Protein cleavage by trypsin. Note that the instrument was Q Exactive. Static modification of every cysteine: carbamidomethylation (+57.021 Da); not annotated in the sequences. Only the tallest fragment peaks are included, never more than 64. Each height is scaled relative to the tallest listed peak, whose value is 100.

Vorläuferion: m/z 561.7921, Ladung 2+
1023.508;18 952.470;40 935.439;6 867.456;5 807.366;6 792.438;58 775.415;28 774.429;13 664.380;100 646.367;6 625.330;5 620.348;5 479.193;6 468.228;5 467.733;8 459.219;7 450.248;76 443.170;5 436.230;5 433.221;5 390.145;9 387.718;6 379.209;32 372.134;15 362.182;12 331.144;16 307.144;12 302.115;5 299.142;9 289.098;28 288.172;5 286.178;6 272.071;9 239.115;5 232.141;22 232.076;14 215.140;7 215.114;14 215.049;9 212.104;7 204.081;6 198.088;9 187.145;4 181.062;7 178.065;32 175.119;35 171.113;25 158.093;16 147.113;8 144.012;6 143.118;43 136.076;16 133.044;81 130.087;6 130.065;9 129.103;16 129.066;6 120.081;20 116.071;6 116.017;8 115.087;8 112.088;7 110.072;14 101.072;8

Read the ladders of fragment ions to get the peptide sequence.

Precursor (2+) at m/z 561.7921: neutral mass 1121.570 Da.

Reading the y ions from the C-terminus, with water plus a proton (19.018) as the start:
y1 175.119: +156.101 = R
y2 232.141: +57.022 = G
y3 379.209: +147.068 = F
y4 450.248: +71.039 = A
y6 664.380: +214.132 = maybe L/I + T; order not shown
y7 792.438: +128.058 = Q
y8 952.470: +160.032 = C(+57.02)
y9 1023.508: +71.038 = A
From the last y ion to the intact peptide (MH+): 99.07 = V

b series, N-terminal residue first, counted from a proton (1.007):
b2 171.113: +170.106 = maybe A + V, or G + L/I; order not shown
b3 331.144: +160.031 = C(+57.02)

Putting the steps together: VACQ[214.132]AFGR. This is not a full sequence.

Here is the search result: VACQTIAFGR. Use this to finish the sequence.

214.132: TI, 214.132 by calculation
Its calculated mass is 1121.565 Da, and the precursor gives 1121.570.

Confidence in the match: high, 99%
Fragment matches: 101.072 is Q immonium; 112.088 is R-NH3 immonium; 120.081 is F immonium; 133.044 is C(cam) immonium; 143.118 is a2; 158.093 is y1-NH3; 171.113 is b2; 175.119 is y1; 187.145 is int(TI-CO); 204.081 is int(AC-CO); 215.114 is y2-NH3; 215.140 is int(TI); 232.076 is int(AC); 232.141 is y2; 286.178 is int(TIA); 289.098 is int(CQ); 331.144 is b3; 362.182 is y3-NH3; 372.134 is int(CQT-H2O); 379.209 is y3; 387.718 is y7-H2O^2; 390.145 is int(CQT); 433.221 is y4-NH3; 450.248 is y4; 467.733 is y8-H2O^2; 468.228 is y8-NH3^2; 646.367 is y6-H2O; 664.380 is y6; 774.429 is y7-H2O; 775.415 is y7-NH3; 792.438 is y7; 935.439 is y8-NH3; 952.470 is y8; 1023.508 is y9